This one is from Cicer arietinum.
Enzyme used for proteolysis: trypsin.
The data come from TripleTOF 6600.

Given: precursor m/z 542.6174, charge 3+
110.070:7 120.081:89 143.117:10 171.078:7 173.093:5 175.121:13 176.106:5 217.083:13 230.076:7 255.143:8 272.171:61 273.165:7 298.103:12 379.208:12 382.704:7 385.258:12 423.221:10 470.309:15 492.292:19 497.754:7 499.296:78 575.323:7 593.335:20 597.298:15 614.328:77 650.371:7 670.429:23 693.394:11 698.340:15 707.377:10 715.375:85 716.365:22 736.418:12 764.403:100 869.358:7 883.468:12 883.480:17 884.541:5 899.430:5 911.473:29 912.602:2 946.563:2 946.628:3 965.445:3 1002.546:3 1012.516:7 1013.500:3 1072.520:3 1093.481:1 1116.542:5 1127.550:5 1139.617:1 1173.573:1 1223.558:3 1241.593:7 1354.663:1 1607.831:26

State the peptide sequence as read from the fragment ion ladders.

At charge 3+, a precursor m/z of 542.6174 gives a neutral mass of 1624.830 Da.

y-ion ladder, read starting at the C-terminus, from H2O plus a proton (19.018):
y1 175.121: +156.103 = R
y2 272.171: +97.050 = P
y3 385.258: +113.087 = L/I
y4 499.296: +114.038 = N
y5 614.328: +115.032 = D
y6 715.375: +101.047 = T
The whole peptide (MH+) lies 910.46 above the last y ion, matching a gap, left open

b series, N-terminal residue first, counted from a proton (1.007):
b ion 379.208: +378.201 = a gap, left open
b ion 492.292: +113.084 = L/I
b ion 593.335: +101.043 = T
b ion 650.371: +57.036 = G
b ion 707.377: +57.006 = G
b ion 764.403: +57.026 = G
b ion 911.473: +147.070 = F
b ion 1012.516: +101.043 = T
b ion 1127.550: +115.034 = D
b ion 1241.593: +114.043 = N
b ion 1354.663: +113.070 = L/I
The last b ion falls 253.16 short of MH+ minus water, which corresponds to a mass that would fit P + R

The steps fix {378.201}LTGGGFTDNLPR, where a mass stands for residues that they leave open. L is written for L/I.

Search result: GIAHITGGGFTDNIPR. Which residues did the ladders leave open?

GIAH weighs 378.202, for the gap of 378.201.
The whole peptide comes to 1624.832 Da, against 1624.830 measured.

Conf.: very strong, 99%
Matched peaks: {"110.070": "immonium H", "120.081": "immonium F", "143.117": "a2", "175.121": "y1", "217.083": "int. TD", "230.076": "int. DN", "255.143": "y2-NH3", "272.171": "y2", "379.208": "b4", "382.704": "b9++", "385.258": "y3", "492.292": "b5", "497.754": "b11-H2O++", "499.296": "y4", "575.323": "b6-H2O", "593.335": "b6", "597.298": "y5-NH3", "614.328": "y5", "650.371": "b7", "698.340": "y6-NH3", "707.377": "b8", "715.375": "y6", "764.403": "b9", "883.480": "a10", "911.473": "b10", "1012.516": "b11", "1116.542": "y11-H2O", "1127.550": "b12", "1223.558": "b13-H2O", "1241.593": "b13", "1354.663": "b14"}